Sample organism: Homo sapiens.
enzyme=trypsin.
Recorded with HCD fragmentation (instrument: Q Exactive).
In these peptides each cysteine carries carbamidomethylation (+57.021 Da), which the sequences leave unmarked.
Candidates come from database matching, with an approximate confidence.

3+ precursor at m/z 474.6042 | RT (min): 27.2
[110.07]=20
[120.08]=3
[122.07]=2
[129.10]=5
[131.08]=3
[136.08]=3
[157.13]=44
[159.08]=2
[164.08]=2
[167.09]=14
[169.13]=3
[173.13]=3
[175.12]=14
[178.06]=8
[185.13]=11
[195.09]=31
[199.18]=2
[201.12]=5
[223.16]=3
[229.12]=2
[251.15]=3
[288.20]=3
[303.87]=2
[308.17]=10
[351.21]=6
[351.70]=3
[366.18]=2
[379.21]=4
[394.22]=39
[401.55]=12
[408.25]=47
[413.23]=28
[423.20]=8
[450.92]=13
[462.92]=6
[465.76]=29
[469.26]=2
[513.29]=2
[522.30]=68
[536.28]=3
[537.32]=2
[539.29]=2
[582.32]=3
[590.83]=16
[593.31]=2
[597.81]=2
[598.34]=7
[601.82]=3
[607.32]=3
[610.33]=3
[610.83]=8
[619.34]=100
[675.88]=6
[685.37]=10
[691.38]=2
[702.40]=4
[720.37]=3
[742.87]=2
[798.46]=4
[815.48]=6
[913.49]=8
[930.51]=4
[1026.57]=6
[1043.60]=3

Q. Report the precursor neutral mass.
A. (m/z − 1.00728) × 3 = 1420.791 Da.

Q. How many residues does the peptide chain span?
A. 13 residues in total.

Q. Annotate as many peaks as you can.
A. 175.12 [y1 +R]; 288.20 [y2 +L]; 702.40 [y6]; 351.70 [y6^2+]; 815.48 [y7 +L]; 408.25 [y7^2+]; 930.51 [y8 +D]; 465.76 [y8^2+]; 1043.60 [y9 +L]; 522.30 [y9^2+]; 590.83 [y10^2+ +H]; 394.22 [y10^3+]; 619.34 [y11^2+ +G]; 413.23 [y11^3+]; 675.88 [y12^2+ +L]; 450.92 [y12^3+]; 185.13 [b2 +AL]; 379.21 [b4 +GH]; 607.32 [b6 +LD]; 598.34 [y5-NH3]; 685.37 [y6-NH3]; 798.46 [y7-NH3]; 913.49 [y8-NH3]; 1026.57 [y9-NH3]; 513.29 [y9-H2O^2+]; 582.32 [y10-NH3^2+]; 610.33 [y11-H2O^2+]; 610.83 [y11-NH3^2+]; 157.13 [a2]; 351.21 [a4]; 167.09 [internal-GH-CO]; 173.13 [internal-LS-CO]; 195.09 [internal-GH]; 201.12 [internal-LS]; 223.16 [internal-HL-CO]; 229.12 [internal-LD]; 251.15 [internal-HL]; 308.17 [internal-LGH]; 366.18 [internal-HLD]; 423.20 [internal-GHLD]; 110.07 [Imm-H]

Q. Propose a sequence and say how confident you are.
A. ALGHLDLSGNRLR (near certain)